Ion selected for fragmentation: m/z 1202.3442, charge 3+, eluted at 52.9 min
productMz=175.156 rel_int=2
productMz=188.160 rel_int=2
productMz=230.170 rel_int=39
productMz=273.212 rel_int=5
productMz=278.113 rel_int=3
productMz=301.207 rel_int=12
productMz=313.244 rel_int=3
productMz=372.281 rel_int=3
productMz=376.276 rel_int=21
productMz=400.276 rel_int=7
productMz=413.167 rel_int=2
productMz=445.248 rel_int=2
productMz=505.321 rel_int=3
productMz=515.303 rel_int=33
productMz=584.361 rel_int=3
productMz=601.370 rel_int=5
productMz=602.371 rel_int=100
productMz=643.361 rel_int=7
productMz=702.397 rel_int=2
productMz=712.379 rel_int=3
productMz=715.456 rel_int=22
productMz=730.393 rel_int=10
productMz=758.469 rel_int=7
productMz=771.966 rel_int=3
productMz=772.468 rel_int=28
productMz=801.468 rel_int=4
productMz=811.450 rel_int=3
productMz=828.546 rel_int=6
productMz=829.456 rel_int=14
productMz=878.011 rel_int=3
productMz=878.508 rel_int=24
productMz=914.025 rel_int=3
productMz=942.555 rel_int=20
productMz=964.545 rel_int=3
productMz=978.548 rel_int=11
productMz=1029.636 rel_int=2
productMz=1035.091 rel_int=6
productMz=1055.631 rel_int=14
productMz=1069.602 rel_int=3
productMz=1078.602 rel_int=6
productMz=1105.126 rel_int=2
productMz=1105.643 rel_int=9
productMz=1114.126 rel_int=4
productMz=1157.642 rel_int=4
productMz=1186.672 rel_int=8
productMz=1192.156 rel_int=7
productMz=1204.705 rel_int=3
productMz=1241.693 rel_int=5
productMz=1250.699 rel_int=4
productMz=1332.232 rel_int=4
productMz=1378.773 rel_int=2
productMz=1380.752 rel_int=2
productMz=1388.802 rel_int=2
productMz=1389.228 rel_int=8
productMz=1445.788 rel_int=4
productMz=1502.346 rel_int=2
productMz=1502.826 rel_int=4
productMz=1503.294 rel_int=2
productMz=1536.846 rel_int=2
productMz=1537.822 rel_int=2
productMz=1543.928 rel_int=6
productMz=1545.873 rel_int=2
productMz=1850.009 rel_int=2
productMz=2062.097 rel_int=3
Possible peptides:
1) [TMT6plex]-AVDQSVLLMK[TMT6plex]PDAELSASSVYNLLPEK[TMT6plex] (99%)
Calculated monoisotopic mass: 3604.0042 Da; Precursor error: +1.8 ppm; Share of listed intensity explained: 90%; Cleavages seen: 25 of 26; Protein's organism: Homo sapiens; Measured neutral mass: 3604.011 Da
What each peak is: 230.170 [tag ion], 273.212 [a1], 278.113 [YN internal], 301.207 [b1], 372.281 [a2], 376.276 [y1], 400.276 [b2], 413.167 [PDAE internal], 505.321 [y2], 515.303 [b3], 584.361 [y3-H2O], 602.371 [y3], 643.361 [b4], 702.397 [a5], 712.379 [b5-H2O], 715.456 [y4], 730.393 [b5], 772.468 [b10++], 801.468 [a6], 811.450 [b6-H2O], 828.546 [y5], 829.456 [b6], 878.508 [b12++], 914.025 [b13++], 942.555 [b7], 978.548 [b14++], 1035.091 [b15++], 1055.631 [b8], 1069.602 [b16-H2O++], 1078.602 [b16++], 1105.126 [b17-H2O++], 1105.643 [y7], 1114.126 [b17++], 1157.642 [b18++], 1186.672 [b9], 1192.156 [b19-H2O++], 1204.705 [y8], 1241.693 [b20-H2O++], 1250.699 [b20++], 1332.232 [b21++], 1378.773 [y10], 1445.788 [b23++], 1536.846 [y12], 1543.928 [b10], 1545.873 [y24++], 1850.009 [y15], 2062.097 [y17]

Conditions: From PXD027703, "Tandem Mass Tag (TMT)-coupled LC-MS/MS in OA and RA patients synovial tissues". Derived from Homo sapiens. Conditions of this sample: run type: fraction series; material: synovial tissue; mixed groups: rheumatoid arthritis pools and osteoarthritis pools; extract: high pH reversed-phase peptide fraction. The enzyme used for digestion was trypsin. Instrument: Q Exactive (fragmentation by HCD).